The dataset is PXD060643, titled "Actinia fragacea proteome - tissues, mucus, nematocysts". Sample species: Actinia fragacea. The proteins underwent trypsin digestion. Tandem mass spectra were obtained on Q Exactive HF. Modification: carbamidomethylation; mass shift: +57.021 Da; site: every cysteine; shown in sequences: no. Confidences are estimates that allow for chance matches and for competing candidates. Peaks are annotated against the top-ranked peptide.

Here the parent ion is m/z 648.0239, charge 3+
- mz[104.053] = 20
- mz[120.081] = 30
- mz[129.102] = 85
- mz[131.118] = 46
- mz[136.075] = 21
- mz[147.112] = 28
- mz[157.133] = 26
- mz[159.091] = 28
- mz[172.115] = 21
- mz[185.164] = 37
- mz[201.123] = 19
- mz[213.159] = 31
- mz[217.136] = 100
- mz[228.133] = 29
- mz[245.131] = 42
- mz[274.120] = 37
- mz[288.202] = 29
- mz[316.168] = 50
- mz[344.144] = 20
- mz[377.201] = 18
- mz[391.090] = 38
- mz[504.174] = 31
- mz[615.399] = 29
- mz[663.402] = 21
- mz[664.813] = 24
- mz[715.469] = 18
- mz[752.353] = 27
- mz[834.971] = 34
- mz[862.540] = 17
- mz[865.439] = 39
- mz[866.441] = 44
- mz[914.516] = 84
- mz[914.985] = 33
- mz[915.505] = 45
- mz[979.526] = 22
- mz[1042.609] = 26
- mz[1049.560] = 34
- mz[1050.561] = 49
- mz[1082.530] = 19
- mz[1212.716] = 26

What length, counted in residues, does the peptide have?
A total of 17 residues.

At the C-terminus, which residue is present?
Residue: lysine (K).

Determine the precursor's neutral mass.
The calculation (m/z − 1.00728) × 3 returns 1941.050 Da.

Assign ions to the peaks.
y1+	147.112
y3+	377.201
y8+	914.516
y9+	1042.609
y11+	1212.716
y12++	663.402
y15++	834.971
y16++	914.985
b2+	274.120
b4+	504.174
y1-H2O+	129.102
int DDI	344.144
int CDD	391.090

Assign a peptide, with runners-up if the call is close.
1. LCDDIIAVKPDLVITEK | 99%

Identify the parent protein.
T-complex protein 1 subunit gamma (LOC116306122, A0A6P8IY04, Actinia tenebrosa), residues 275 to 291.

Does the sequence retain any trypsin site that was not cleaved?
Missed sites: 0.